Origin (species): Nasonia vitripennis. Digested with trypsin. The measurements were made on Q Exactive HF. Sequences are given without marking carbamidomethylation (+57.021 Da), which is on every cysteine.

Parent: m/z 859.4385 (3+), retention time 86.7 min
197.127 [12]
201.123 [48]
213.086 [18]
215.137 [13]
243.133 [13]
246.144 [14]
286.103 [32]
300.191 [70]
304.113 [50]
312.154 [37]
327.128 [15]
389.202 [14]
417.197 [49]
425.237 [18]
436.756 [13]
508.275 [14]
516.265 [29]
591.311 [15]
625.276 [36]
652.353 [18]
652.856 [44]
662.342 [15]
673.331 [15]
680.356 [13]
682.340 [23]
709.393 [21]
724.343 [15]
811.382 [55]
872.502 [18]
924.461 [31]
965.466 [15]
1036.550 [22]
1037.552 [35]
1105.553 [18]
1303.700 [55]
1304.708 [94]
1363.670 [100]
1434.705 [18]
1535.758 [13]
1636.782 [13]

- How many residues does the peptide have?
  It has 24 residues.

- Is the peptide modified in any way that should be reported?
  Negative.

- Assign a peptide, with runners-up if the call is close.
  - SSEIVPDVLTTAPNDLLSVSFEDK - 99%

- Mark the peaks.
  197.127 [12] int VP
201.123 [48] int LS
213.086 [18] int PD
215.137 [13] int LT
243.133 [13] int EI
246.144 [14] unknown
286.103 [32] b3-H2O
300.191 [70] int LSV
304.113 [50] b3
312.154 [37] int VPD
327.128 [15] int PND
389.202 [14] a4
417.197 [49] b4
425.237 [18] int IVPD
436.756 [13] unknown
508.275 [14] unknown
516.265 [29] b5
591.311 [15] unknown
625.276 [36] y5
652.353 [18] unknown
652.856 [44] unknown
662.342 [15] unknown
673.331 [15] y12-H2O++
680.356 [13] unknown
682.340 [23] y12++
709.393 [21] unknown
724.343 [15] y6
811.382 [55] y7
872.502 [18] unknown
924.461 [31] y8
965.466 [15] unknown
1036.550 [22] unknown
1037.552 [35] y9
1105.553 [18] unknown
1303.700 [55] unknown
1304.708 [94] unknown
1363.670 [100] y12
1434.705 [18] y13
1535.758 [13] y14
1636.782 [13] y15

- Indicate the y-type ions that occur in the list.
  y5, y6, y7, y8, y9, y12, y13, y14 and y15.